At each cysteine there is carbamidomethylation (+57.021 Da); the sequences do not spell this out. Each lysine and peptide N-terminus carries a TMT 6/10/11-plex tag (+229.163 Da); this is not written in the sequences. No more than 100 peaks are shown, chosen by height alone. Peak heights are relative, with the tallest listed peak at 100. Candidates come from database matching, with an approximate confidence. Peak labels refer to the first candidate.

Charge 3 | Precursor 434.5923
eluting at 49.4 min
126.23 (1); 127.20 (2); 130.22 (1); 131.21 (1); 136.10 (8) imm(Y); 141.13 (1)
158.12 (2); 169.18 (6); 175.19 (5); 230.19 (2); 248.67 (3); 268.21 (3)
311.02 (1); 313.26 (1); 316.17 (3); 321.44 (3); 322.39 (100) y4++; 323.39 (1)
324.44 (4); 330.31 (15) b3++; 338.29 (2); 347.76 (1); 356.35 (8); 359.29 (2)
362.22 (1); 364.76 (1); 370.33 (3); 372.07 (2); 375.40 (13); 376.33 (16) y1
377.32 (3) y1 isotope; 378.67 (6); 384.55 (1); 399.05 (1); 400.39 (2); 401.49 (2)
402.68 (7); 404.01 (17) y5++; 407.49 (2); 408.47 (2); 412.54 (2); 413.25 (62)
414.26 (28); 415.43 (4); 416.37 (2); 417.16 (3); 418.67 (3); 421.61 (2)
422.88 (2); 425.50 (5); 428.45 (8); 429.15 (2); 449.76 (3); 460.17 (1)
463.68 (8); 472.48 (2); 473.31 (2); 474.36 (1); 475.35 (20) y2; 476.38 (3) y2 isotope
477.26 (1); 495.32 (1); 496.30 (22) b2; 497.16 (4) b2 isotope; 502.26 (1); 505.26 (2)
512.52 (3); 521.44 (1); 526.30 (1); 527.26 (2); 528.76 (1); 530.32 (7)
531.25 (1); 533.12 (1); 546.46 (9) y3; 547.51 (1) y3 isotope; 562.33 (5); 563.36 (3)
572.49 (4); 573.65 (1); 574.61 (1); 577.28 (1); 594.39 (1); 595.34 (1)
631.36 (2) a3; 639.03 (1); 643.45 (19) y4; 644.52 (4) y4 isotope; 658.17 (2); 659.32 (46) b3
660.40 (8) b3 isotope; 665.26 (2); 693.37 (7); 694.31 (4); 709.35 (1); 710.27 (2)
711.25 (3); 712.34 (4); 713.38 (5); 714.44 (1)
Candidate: EHYPAVK
Certainty: very high, 99%
Lower-ranked matches: none
Modifications: only the fixed ones
Chemical formula: C55[13C]8H98N12[15N]2O15
Calculated mass: 1300.7545 Da
Bonds covered: 5 of 6
Organism: Paratrimastix pyriformis
Residues the ladder does not order: E1-H2

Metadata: Origin (species): Paratrimastix pyriformis. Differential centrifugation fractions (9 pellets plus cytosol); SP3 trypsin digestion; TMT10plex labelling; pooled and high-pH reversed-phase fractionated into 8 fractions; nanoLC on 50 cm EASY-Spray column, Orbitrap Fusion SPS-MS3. Experimental condition: material: cells; tmt channels: differential centrifugation subcellular fractions (LOPIT). Digestion was done with trypsin. Run on Orbitrap Fusion, fragmented with CID. Fragment m/z values are accurate only to about 0.5.